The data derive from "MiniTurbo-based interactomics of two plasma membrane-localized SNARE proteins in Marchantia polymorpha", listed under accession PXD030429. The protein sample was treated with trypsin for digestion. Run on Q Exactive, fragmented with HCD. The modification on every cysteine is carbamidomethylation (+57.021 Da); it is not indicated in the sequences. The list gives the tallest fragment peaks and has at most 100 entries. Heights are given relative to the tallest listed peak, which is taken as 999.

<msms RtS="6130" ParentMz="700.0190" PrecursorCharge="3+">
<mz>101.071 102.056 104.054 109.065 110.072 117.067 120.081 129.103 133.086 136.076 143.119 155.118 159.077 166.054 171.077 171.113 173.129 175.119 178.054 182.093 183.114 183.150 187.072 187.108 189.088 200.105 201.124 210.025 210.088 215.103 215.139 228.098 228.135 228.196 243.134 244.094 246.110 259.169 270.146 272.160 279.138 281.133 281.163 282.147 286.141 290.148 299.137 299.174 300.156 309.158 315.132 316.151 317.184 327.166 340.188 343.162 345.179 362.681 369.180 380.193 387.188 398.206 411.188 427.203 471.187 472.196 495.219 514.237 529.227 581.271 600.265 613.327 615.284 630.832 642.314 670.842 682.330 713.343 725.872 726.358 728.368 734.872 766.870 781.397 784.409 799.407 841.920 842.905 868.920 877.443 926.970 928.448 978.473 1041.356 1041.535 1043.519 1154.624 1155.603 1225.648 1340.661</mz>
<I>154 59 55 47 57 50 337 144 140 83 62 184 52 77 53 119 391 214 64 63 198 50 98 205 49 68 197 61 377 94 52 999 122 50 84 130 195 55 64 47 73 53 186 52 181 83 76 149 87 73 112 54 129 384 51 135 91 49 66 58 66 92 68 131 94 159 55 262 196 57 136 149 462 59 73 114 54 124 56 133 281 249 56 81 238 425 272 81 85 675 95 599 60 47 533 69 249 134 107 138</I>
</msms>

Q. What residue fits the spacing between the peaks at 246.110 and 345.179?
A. The spacing comes out at 99.069. That corresponds to valine (V), residue mass 99.068.

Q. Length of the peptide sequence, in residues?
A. Residue count: 20.

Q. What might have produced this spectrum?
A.
- GSTVADVQDALLEAITSHDR (very high, 99%)

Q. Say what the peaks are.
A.
175.119	y1
290.148	y2
427.203	y3
514.237	y4
615.284	y5
728.368	y6
799.407	y7
928.448	y8
1041.535	y9
1154.624	y10
1225.648	y11
613.327	y11²⁺
1340.661	y12
670.842	y12²⁺
734.872	y13²⁺
784.409	y14²⁺
841.920	y15²⁺
877.443	y16²⁺
926.970	y17²⁺
246.110	b3
345.179	b4
299.137	y5-H2O²⁺
781.397	y7-H2O
725.872	y13-H2O²⁺
726.358	y13-NH3²⁺
868.920	y16-NH3²⁺
228.098	b3-H2O
327.166	b4-H2O
398.206	b5-H2O
117.067	a2
317.184	a4
143.119	VA-CO internal
159.077	AD-CO internal
171.077	ST-H2O internal
171.113	VA internal
173.129	TV-CO internal
183.114	TV-H2O internal
187.072	AD internal
187.108	DV-CO internal
189.088	ST internal
201.124	TV internal
215.103	DV internal
215.139	IT internal
228.135	VQ internal
243.134	LE internal
244.094	QD internal
272.160	TVA internal
286.141	VAD internal
300.156	DAL internal
315.132	QDA internal
343.162	DVQ internal
387.188	TVAD internal
101.071	imm Q
102.056	imm E
110.072	imm H

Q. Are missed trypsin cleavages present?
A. None.

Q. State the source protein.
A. Protein SCAR (AXG93_3943s1200, A0A176WCT8), residues 1431 to 1450 (not unique: other genes encoding it, 1).